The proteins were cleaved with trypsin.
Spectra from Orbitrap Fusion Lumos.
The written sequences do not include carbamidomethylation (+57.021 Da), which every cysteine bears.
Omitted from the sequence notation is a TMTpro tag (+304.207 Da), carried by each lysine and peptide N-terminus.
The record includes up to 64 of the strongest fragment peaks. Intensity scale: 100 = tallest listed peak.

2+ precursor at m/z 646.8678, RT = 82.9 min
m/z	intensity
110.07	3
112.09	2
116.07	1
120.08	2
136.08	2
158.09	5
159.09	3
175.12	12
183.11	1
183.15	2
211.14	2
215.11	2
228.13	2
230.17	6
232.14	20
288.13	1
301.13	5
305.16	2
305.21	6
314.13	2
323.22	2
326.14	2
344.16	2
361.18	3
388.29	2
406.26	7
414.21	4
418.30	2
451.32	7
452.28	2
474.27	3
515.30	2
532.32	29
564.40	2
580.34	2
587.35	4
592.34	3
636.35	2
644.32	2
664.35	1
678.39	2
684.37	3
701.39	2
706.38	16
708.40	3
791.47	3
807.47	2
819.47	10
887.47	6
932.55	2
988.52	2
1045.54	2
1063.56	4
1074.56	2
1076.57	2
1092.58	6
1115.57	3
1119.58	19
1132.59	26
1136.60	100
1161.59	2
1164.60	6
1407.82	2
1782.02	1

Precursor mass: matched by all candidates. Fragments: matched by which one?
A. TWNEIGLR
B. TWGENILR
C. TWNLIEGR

Option: C; peptide: TWNLIEGR.

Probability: 99%
Marked peaks: 175.12 = y1 | 232.14 = y2 | 361.18 = y3 | 474.27 = y4 | 587.35 = y5 | 701.39 = y6 | 887.47 = y7 | 406.26 = b1 | 592.34 = b2 | 706.38 = b3 | 819.47 = b4 | 932.55 = b5 | 158.09 = y1-NH3 | 215.11 = y2-NH3 | 344.16 = y3-NH3 | 684.37 = y6-NH3 | 678.39 = a3 | 791.47 = a4 | 414.21 = internal WNL | 112.09 = Imm-R-NH3 | 159.09 = Imm-W | 305.21 = intact tag